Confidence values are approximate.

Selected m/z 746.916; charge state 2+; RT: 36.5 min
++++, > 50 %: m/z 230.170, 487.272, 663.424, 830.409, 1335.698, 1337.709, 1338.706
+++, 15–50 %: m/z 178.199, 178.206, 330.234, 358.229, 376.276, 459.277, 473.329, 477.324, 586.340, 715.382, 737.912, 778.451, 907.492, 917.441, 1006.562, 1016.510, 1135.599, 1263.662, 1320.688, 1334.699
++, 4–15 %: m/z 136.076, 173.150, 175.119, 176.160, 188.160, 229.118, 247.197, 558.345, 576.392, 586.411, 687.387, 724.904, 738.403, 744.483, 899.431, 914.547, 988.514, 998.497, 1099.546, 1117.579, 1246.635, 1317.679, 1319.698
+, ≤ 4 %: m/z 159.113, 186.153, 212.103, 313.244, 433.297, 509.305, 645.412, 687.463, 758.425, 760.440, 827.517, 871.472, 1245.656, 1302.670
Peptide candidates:
#1 (+229.16)-QEVEDSVTK(+229.16) (high, 99%)
Chemical formula: C58[13C]8H111N13[15N]2O23
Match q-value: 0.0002
Protein: GRIP and coiled-coil domain-containing protein 2 (Gcc2, Q8CHG3)
Neutral mass: 1491.817 Da
Residues the ladder does not order: none
Peak labels: 376.276 y1, 477.324 y2, 576.392 y3, 663.424 y4, 778.451 y5, 907.492 y6, 1006.562 y7, 1135.599 y8, 358.229 b1, 487.272 b2, 586.340 b3, 715.382 b4, 830.409 b5, 917.441 b6, 1016.510 b7, 645.412 y4-18, 760.440 y5-18, 899.431 b6-18, 998.497 b7-18, 1099.546 b8-18, 330.234 a1, 459.277 a2, 558.345 a3, 687.387 a4, 988.514 a7, 737.912 parent-18^2+, 738.403 parent-17^2+, 229.118 internal EV, 230.170 whole tag

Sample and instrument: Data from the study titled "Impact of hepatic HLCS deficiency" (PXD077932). The sample was obtained from Mus musculus. Recorded for this sample: run type: fraction series; material: liver; genotype: Hlcs floxed; time: 24 h fasted; tmt mix: eGFP-injected control and iCre-injected Hlcs liver knockout; fraction: 12. The proteins had been digested by trypsin. The mass spectrometer used was Orbitrap Fusion Lumos, with HCD as the fragmentation method.